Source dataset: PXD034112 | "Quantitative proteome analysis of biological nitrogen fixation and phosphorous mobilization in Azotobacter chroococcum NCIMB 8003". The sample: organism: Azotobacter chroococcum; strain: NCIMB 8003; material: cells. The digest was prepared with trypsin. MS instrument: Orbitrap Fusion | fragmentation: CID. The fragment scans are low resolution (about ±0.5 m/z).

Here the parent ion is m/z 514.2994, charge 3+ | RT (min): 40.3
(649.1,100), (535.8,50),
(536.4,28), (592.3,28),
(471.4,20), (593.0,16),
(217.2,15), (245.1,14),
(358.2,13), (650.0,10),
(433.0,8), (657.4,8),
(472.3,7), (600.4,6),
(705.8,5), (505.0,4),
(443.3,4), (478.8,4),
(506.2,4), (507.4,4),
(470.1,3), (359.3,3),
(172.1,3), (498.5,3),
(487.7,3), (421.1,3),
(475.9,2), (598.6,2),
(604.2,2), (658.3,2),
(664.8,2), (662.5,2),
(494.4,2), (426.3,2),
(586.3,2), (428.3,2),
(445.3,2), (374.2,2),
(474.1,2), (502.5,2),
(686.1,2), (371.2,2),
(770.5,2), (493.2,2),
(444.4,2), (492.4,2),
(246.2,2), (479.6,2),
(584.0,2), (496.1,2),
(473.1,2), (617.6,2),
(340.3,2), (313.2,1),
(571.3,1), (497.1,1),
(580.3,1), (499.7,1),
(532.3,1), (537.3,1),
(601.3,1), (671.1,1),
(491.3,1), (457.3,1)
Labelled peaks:
  535.8 y12²⁺
  592.3 y13²⁺
  649.1 y14²⁺
  705.8 y15²⁺
  245.1 b2
  358.2 b3
  471.4 b4
  217.2 a2
  443.3 a4
  472.3 b4 13C
Interpretation: MILLGAPGAGKGTQAR
Estimated probability: 98%
Modified residues: none
Formula: C66H117N21O19S
Theoretical neutral mass: 1539.8555 Da
Mass error: +13.5 ppm
Intensity explained: 59%
Backbone bonds with an ion: 4 of 15
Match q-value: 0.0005
Neutral mass: 1539.876 Da